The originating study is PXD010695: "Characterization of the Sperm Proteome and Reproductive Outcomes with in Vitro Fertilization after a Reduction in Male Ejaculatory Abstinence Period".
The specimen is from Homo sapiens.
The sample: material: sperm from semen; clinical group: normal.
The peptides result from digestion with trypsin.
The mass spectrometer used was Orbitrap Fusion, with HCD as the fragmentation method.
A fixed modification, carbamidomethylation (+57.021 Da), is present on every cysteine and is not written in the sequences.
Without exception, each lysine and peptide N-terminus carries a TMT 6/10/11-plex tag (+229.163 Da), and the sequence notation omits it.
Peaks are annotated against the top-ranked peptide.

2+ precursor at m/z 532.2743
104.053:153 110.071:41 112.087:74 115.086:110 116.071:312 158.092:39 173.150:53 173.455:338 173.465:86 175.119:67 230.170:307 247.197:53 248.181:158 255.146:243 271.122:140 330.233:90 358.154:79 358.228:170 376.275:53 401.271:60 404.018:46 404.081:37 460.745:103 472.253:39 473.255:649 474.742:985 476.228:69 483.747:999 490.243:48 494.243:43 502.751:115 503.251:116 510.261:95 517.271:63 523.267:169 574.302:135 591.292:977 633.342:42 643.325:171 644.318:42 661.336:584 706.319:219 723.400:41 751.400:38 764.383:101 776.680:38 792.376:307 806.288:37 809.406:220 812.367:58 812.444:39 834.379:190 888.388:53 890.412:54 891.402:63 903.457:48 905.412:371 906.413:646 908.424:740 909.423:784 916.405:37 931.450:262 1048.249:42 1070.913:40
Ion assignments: 116.071 y1 +P | 490.243 y4 +SMR | 591.292 y5 +T | 706.319 y6 +D | 358.228 b1 +Q | 473.255 b2 +D | 574.302 b3 +T | 661.336 b4 +S | 792.376 b5 +M | 474.742 b6^2 +R | 255.146 y2-17 | 643.325 b4-18 | 931.450 b6-17 | 330.233 a1 | 633.342 a4 | 764.383 a5 | 523.267 precursor-18^2 | 476.228 TSMR internal | 104.053 imm M | 112.087 imm R-17 | 230.170 tag ion
Proposed peptide: QDTSMRP (firm)
Modified residues: only the fixed ones
Elemental formula: C40[13C]4H75N12[15N]O15S
Error: +0.9 ppm
Intensity explained: 48%
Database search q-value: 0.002
Source protein: Izumo sperm-egg fusion protein 4 (IZUMO4, Q1ZYL8)
Stretches of unproven order: none